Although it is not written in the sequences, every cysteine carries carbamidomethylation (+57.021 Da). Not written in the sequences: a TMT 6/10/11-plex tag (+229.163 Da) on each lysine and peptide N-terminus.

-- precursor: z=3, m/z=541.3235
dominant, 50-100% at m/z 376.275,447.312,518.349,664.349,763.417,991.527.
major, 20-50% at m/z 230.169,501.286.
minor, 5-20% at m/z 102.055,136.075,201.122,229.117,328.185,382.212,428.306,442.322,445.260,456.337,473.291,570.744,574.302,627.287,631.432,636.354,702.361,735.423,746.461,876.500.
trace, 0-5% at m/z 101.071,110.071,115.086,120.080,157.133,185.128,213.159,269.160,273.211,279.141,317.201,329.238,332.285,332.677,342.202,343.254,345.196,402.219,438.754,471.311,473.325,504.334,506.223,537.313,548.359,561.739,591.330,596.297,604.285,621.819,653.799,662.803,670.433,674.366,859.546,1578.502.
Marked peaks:
376.275  y1 +K
447.312  y2 +A
518.349  y3 +A
631.432  y4 +L
746.461  y5 +D
859.546  y6 +L
345.196  b1 +D
402.219  b2 +G
501.286  b3 +V
664.349  b4 +Y
763.417  b5 +V
876.500  b6 +L
991.527  b7 +D
317.201  a1
473.291  a3
636.354  a4
735.423  a5
157.133  LA-CO internal
185.128  LA internal
201.122  LD-CO internal
213.159  VL internal
229.117  LD internal
328.185  VLD internal
342.202  LDL internal
136.075  immonium Y
230.169  whole tag
Likeliest peptide: DGVYVLDLAAK
Chance of being right: 99%
Modified residues: only the fixed ones; Precursor error: -0.4 ppm; Intensity explained: 78%; Source protein: ATP-citrate synthase (ACLY, A0ABI8A244); Position in protein: 224-234; Taxon: Felis catus; Measured neutral mass: 1620.949 Da; Order taken from the database: none

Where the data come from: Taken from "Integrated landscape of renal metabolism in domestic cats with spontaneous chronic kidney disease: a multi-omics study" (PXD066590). Material from Felis catus was analysed. Sample details: material: kidney cortex. Peptides were produced with trypsin as the protease. The peptides were measured on Orbitrap Fusion Lumos.